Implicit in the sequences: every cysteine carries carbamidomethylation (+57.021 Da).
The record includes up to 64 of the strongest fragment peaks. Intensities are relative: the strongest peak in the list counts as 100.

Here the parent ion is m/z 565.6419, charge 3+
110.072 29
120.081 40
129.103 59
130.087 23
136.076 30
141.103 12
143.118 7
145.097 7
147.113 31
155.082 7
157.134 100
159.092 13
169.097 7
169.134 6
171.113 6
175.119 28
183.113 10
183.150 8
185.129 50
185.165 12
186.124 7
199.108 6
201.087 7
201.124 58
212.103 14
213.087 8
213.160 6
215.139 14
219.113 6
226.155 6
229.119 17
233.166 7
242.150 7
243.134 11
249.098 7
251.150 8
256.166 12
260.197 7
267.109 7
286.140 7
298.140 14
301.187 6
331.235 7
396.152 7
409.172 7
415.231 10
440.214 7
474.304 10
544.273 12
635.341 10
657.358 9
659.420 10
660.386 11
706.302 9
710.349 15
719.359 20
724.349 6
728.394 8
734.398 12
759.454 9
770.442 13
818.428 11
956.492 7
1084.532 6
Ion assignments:
157.134,a2+
129.103,y1-H2O+
185.129,b2+
147.113,y1+
110.072,H immonium
130.087,y1-NH3+
719.359,y6+
256.166,b3+
818.428,y7+
260.197,y2+
396.152,EEH internal
1084.532,y9+
Hits:
* ALAILEEHVTDENLK (prob. 90%)
Elemental formula: C74H123N19O26
Calculated monoisotopic mass: 1693.8887 Da
Precursor mass error: +9.0 ppm
Explained intensity: 38%
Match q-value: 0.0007
Protein match: Oxidoreductase-like domain-containing protein 1 (Oxld1, Q9CR10)
Position in protein: 172-186
Organism: Mus musculus

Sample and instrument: Source species: Mus musculus. Sample details: strain: C57BL/6J; material: isolated lung alveolar type 2 cells; genotype: Sftpc I73T knock-in (I73T/CreERT). Cleaved with trypsin. Data were collected with HCD fragmentation on Q Exactive HF.